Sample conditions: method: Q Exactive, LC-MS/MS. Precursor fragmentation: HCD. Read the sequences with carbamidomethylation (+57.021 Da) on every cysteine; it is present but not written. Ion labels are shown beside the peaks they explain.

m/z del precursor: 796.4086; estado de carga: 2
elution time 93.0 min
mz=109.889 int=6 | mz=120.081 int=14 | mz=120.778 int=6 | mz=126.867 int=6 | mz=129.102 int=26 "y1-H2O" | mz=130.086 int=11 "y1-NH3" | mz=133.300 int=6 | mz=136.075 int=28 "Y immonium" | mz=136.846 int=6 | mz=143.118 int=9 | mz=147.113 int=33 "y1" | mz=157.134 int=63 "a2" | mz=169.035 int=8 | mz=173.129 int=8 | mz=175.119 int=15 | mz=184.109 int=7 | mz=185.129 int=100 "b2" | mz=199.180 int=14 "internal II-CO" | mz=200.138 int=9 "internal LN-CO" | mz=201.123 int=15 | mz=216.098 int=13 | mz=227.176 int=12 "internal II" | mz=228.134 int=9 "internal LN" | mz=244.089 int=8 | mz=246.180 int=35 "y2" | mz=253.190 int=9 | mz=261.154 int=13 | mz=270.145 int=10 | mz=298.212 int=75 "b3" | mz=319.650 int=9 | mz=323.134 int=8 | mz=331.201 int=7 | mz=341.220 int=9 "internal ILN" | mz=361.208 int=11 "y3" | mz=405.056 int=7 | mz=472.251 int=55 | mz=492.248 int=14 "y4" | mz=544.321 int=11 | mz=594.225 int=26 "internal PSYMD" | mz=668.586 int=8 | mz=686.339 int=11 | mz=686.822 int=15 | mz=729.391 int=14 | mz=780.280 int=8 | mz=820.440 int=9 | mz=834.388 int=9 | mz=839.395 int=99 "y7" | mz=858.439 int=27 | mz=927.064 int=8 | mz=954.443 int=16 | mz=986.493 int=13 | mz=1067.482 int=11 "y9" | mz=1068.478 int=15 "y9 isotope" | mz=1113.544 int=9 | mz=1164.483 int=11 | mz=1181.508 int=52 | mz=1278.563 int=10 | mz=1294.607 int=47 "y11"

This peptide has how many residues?
Number of residues: 14.

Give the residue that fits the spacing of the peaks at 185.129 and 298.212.
Between the peaks lies a gap of 113.083, matching leucine or isoleucine (L/I), for which the residue mass is 113.084.

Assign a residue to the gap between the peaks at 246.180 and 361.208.
Delta = 115.028; match: aspartate (D) (residue mass 115.027).

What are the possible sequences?
AIILNNNPSYMDVK
ID confidence: 99%

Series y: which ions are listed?
y1, y2, y3, y4, y7, y9 and y11.